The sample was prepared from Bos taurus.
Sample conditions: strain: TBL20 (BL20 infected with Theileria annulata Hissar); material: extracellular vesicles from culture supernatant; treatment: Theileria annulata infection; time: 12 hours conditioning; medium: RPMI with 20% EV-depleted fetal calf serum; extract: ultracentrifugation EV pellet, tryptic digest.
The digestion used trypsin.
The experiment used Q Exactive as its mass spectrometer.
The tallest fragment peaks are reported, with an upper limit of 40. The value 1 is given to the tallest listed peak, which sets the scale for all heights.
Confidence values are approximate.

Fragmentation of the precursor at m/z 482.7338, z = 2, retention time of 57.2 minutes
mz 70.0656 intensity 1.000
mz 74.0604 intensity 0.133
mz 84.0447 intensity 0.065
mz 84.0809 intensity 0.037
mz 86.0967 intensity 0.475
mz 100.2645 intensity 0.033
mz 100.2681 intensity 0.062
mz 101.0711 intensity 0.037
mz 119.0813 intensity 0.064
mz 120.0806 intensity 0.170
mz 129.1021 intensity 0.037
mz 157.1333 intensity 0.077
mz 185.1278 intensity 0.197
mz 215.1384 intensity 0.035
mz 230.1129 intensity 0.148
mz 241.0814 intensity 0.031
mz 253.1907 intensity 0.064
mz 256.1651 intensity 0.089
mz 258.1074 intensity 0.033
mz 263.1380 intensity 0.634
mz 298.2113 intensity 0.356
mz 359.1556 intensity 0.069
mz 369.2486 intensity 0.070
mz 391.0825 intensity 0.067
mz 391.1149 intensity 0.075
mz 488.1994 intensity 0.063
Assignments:
y2+ +PF: 263.1380
b2+ +TQ: 230.1129
b3+ +E: 359.1556
b4+ +E: 488.1994
a1+: 74.0604
int LT: 215.1384
int QE: 258.1074
immonium P: 70.0656
immonium E-H2O: 84.0447
immonium L/I: 86.0967
immonium Q: 101.0711
immonium F: 120.0806
Peptide matches: {"TQEELTPF": 0.95}
Modifications: none
Calculated mass: 963.4549 Da
Share of listed intensity explained: 69%
Bonds covered: 4 of 7
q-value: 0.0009
Taxon: Bos taurus
Neutral mass: 963.453 Da
Order taken from the database: T1-Q2, L5-T6, P7-F8